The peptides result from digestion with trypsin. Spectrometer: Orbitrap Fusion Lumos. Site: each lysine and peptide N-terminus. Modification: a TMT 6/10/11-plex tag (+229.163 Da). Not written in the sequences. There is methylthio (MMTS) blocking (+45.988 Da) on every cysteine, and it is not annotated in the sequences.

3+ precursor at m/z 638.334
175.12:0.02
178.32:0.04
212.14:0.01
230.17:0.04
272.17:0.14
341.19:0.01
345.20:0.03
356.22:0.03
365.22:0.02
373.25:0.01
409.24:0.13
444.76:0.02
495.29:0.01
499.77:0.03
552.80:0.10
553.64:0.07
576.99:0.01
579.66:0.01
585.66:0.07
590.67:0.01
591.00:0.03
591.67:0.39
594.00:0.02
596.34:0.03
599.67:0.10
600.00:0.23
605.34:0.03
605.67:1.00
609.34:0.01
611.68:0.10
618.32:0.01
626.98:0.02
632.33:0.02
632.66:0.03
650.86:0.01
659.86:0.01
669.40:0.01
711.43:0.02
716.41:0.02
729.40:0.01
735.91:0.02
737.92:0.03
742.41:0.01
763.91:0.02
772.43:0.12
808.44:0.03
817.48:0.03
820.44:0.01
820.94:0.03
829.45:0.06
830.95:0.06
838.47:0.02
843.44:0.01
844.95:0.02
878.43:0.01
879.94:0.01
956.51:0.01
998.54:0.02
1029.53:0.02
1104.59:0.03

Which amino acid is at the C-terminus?
R, that is, arginine.

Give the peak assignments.
605.67	precursor-H3PO4 3+
272.17	y2
409.24	b3 2+
772.43	b10-H3PO4 2+
552.80	b6 2+
230.17	intact tag
817.48	b3
356.22	y6-H3PO4 2+
499.77	y9-H3PO4 2+
1104.59	b6
345.20	b1
737.92	b9 2+
632.66	precursor-NH3 3+
998.54	y9-H3PO4
175.12	y1
444.76	b4 2+
632.33	precursor-H2O 3+
711.43	y6-H3PO4
735.91	y11-H3PO4 2+
341.19	y3-H3PO4
609.34	b7 2+
659.86	b8 2+
495.29	b5 2+
650.86	b8-H2O 2+
729.40	b9-NH3 2+

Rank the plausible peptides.
DKDATDLTRS[+79.9663]PR
Confidence: confident, 99%
Other possibilities: n/a

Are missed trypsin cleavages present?
2 found, after K2 and R9.

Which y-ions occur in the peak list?
y1 and y2.